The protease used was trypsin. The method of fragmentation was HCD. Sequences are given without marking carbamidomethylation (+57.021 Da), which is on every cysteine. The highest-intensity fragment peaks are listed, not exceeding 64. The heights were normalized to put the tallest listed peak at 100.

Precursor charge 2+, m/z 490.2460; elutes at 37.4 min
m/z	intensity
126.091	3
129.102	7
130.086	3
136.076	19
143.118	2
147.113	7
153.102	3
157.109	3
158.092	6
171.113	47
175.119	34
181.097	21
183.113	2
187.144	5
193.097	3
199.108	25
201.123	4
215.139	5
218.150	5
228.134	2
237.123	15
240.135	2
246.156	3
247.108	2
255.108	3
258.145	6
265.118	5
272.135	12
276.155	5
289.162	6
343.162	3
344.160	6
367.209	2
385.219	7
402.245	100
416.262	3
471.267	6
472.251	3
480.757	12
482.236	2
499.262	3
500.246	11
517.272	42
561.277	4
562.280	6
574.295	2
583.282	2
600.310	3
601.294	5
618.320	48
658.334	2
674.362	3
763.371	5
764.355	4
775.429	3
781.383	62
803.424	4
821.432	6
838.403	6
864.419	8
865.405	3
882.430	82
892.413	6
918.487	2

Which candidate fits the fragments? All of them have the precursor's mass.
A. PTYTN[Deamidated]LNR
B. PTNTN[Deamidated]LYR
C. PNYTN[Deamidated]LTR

(A)
In terms of matched b and y ions, the counts are 8 for A, 4 for B and 2 for C.

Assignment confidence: 99%
Peak identities:
136.076: immonium Y
157.109: y1-H2O
158.092: y1-NH3
171.113: a2
175.119: y1
181.097: b2-H2O
199.108: b2
228.134: internal LN
237.123: internal TY-CO
247.108: internal TY-H2O
265.118: internal TY
272.135: y2-NH3
289.162: y2
343.162: internal N[Deamidated]LN
344.160: b3-H2O
385.219: y3-NH3
402.245: y3
499.262: y4-H2O
500.246: y4-NH3
517.272: y4
600.310: y5-H2O
601.294: y5-NH3
618.320: y5
763.371: y6-H2O
764.355: y6-NH3
781.383: y6
864.419: y7-H2O
865.405: y7-NH3
882.430: y7